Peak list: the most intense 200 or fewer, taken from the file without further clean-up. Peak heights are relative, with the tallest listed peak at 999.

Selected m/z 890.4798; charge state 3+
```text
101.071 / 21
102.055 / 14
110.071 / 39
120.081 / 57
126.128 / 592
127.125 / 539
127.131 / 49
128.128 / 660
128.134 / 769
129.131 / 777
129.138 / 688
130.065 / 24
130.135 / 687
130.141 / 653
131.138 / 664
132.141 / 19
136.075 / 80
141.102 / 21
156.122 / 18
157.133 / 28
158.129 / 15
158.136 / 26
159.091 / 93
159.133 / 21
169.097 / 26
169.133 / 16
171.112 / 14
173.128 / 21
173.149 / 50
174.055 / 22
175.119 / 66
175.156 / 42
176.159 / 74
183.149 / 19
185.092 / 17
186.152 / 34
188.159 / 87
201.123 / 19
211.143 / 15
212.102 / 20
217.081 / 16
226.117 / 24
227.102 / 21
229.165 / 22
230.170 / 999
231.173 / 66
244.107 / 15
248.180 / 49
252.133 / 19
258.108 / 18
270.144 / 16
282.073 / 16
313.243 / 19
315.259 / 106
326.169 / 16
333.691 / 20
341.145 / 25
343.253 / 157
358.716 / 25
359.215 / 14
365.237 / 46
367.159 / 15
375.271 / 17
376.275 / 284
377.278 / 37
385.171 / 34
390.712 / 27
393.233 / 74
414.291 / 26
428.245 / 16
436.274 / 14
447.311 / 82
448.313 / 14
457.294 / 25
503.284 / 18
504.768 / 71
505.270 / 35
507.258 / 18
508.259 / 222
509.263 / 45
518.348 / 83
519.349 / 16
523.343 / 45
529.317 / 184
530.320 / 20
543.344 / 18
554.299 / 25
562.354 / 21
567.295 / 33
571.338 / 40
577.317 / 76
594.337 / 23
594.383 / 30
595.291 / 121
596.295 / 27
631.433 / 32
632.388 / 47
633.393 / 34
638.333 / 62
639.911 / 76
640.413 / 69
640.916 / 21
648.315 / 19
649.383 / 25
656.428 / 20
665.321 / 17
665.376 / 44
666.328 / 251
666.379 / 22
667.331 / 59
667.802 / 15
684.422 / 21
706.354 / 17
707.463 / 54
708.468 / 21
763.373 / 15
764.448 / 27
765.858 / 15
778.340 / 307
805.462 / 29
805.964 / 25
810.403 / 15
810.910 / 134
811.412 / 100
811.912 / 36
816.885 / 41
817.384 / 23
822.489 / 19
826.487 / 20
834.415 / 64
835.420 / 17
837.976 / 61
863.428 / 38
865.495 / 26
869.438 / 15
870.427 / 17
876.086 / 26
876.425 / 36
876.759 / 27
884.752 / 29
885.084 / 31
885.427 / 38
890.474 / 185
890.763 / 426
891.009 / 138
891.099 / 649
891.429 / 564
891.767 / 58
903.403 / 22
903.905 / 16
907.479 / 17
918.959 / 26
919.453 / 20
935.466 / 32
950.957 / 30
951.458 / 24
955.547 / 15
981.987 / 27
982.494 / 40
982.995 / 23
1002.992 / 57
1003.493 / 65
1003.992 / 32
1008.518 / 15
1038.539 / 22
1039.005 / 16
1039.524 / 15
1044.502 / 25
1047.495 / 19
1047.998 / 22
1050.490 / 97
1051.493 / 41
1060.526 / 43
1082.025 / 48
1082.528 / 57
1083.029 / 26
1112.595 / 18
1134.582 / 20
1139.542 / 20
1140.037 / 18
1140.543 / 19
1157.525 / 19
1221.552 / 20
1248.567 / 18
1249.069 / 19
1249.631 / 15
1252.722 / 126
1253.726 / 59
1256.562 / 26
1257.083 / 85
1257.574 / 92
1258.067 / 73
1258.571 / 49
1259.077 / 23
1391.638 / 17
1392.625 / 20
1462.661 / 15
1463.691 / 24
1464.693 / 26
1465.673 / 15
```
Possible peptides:
1. [+229.1629]-LNNLTC[+57.0215]DESDVK[+229.1629]DLAFK[+229.1629], 0.99
Modified residues: a TMT 6/10/11-plex tag on the N-terminus, carbamidomethylation on C6, a TMT 6/10/11-plex tag on K12 and a TMT 6/10/11-plex tag on K17
Elemental formula: C108[13C]12H196N25[15N]3O37S
Precursor error: -6.5 ppm
From protein: Elongator complex protein 4 (Elp4, Q9ER73)
Stretches of unproven order: T5-D7, E8-D10, V11-K12
Interpreted peaks: 102.06 is imm E, 120.08 is imm F, 126.13 is reporter, 127.13 is reporter, 127.13 is reporter, 128.13 is reporter, 128.13 is reporter, 129.13 is reporter, 129.14 is reporter, 130.14 is reporter, 130.14 is reporter, 131.14 is reporter, 132.14 is reporter 13C, 230.17 is cleaved tag, 231.17 is cleaved tag 13C, 315.26 is a1, 343.25 is b1, 376.28 is y1, 377.28 is y1 13C, 457.29 is b2, 523.34 is y2, 543.34 is a3, 571.34 is b3, 594.38 is y3, 639.91 is y7^2, 640.41 is y7^2 13C, 640.92 is y7^2 13C2, 656.43 is a4, 684.42 is b4, 707.46 is y4, 708.47 is y4 13C, 805.46 is y10^2, 805.96 is y10^2 13C, 822.49 is y5, 981.99 is b13^2, 982.49 is b13^2 13C, 983.00 is b13^2 13C2, 1038.54 is b14^2, 1060.53 is b7, 1391.64 is b10

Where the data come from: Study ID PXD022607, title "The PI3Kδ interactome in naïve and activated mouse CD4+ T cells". Organism(s): Mus musculus. Sample conditions: material: CD4+ T cell blasts; extract: streptavidin affinity purification; mixed: p110δ-AviTag vs control pull-down, unstimulated vs TCR-stimulated. Digest: trypsin. Spectra were acquired by HCD fragmentation; the instrument was Q Exactive Plus.